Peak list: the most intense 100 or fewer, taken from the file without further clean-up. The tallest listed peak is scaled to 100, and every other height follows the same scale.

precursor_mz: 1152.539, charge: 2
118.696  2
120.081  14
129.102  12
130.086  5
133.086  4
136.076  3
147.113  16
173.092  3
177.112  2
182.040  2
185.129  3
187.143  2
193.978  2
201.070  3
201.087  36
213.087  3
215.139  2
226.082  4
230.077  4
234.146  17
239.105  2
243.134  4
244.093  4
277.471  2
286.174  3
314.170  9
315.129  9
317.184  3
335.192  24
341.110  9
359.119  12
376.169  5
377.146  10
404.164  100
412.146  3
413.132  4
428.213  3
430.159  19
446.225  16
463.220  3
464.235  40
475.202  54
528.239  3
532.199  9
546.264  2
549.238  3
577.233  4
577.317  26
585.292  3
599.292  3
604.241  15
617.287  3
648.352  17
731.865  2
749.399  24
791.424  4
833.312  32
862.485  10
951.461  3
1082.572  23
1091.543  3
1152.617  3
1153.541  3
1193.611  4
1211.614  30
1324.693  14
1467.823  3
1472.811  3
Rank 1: C[Pyro-carbamidomethyl]FLAENDFIEGYLTAIETSK, probability 70%
Labelled peaks: 120.081 Imm-F, 129.102 y1-H2O, 130.086 y1-NH3, 136.076 Imm-Y, 147.113 y1, 173.092 int TA, 185.129 int LA, 187.143 int LT-CO, 201.087 int AE, 215.139 int LT, 226.082 int EN-H2O, 230.077 int ND, 234.146 y2, 243.134 int IE, 244.093 int EN, 286.174 int LTA, 314.170 int LAE, 315.129 int AEN, 317.184 y3-H2O, 335.192 y3, 341.110 int END-H2O, 359.119 int END, 376.169 a3, 377.146 int NDF, 404.164 b3, 428.213 int LAEN, 430.159 int AEND, 446.225 y4-H2O, 463.220 int IEGY, 464.235 y4, 475.202 b4, 577.317 y5, 604.241 b5, 648.352 y6, 749.399 y7, 833.312 b7, 862.485 y8, 1082.572 y10, 1193.611 y11-H2O, 1211.614 y11, 1324.693 y12

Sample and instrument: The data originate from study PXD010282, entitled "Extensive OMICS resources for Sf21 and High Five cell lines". The study's record names Spodoptera frugiperda and Trichoplusia ni. Cleaved with trypsin. Processing: isotope clusters collapsed and converted to charge 1; other peaks left as measured.